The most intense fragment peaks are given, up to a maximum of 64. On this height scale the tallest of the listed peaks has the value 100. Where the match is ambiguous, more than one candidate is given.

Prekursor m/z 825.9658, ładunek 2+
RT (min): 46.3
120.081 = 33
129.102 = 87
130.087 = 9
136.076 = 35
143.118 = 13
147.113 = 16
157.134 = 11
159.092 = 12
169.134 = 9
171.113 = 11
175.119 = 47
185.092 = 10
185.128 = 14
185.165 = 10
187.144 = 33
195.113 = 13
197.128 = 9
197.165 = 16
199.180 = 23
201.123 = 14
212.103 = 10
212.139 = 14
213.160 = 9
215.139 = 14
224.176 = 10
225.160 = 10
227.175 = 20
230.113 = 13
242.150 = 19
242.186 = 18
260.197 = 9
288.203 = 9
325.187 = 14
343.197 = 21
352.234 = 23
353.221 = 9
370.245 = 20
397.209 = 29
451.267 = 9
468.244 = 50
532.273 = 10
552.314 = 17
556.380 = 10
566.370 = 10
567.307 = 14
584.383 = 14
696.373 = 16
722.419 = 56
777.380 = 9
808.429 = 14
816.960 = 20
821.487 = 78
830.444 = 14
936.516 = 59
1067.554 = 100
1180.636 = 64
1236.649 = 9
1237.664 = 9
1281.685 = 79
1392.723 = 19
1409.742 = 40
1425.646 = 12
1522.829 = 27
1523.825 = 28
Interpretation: KLQTLMDVGLTYIR - very strong, 99%
PTMs: none; Formula: C74H127N19O21S; Precursor mass error: -0.3 ppm; Explained intensity: 67%; Cleavages seen: 12 of 13; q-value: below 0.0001
Ion assignments:
  1067.554 y_9
  1281.685 y_11
  821.487 y_7
  1180.636 y_10
  936.516 y_8
  722.419 y_6
  175.119 y_1
  1409.742 y_12
  136.076 immonium Y
  187.144 internal TL-CO
  1523.825 y_13 isotope
  1522.829 y_13
  352.234 b_3-H2O
  343.197 internal LQT
  370.245 b_3
  816.960 precursor-H2O++
  242.150 internal LQ
  1392.723 y_12-NH3
  242.186 b_2
  552.314 y_4
  696.373 y_12-H2O++
  215.139 internal TL
  830.444 b_7
  584.383 b_5
  325.187 internal LQT-H2O
  230.113 internal QT
  143.118 internal GL-CO
  171.113 internal GL
  212.103 internal QT-H2O
  224.176 b_2-H2O
  556.380 a_5
  566.370 b_5-H2O
  225.160 b_2-NH3
  353.221 b_3-NH3
  288.203 y_2
  197.128 internal TL-H2O
  451.267 y_3

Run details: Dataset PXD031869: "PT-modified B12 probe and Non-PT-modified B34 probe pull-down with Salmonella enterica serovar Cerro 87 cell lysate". The biological material was derived from Salmonella enterica subsp. enterica serovar Cerro. For digestion, trypsin was used. Spectra from Q Exactive.